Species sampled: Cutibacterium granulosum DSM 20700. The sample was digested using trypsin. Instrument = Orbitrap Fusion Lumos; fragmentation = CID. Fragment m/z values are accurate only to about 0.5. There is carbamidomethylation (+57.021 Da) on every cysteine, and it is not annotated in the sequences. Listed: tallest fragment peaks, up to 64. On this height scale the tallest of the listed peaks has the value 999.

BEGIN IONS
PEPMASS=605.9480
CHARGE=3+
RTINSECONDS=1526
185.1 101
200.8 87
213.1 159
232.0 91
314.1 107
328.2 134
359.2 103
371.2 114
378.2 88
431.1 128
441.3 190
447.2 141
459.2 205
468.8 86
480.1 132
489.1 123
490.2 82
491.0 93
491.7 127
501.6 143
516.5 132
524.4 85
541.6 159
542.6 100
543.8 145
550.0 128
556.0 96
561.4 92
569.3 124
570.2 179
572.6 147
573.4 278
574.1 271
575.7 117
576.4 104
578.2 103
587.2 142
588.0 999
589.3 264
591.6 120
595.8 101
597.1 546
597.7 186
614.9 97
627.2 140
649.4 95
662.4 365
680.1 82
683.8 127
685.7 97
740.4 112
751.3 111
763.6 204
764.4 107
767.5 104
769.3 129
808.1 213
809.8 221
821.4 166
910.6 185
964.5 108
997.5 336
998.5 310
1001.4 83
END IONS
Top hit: TPEMFAGM(+15.99)TATSGDQKK (good, 95%)
Modified residues: oxidation on M8
Chemical formula: C75H122N20O28S2
Monoisotopic mass: 1814.8179 Da
Mass error: +2.4 ppm
Share of listed intensity explained: 20%
Cleavages seen: 6 of 16
Labelled peaks: 328.2 [b3] | 441.3 [b8²⁺ or b4-H2O] | 459.2 [b4] | 491.7 [b9²⁺] | 570.2 [y11²⁺] | 597.1 [y12-H2O²⁺] | 662.4 [y6] | 763.6 [y7] | 764.4 [y7 isotope]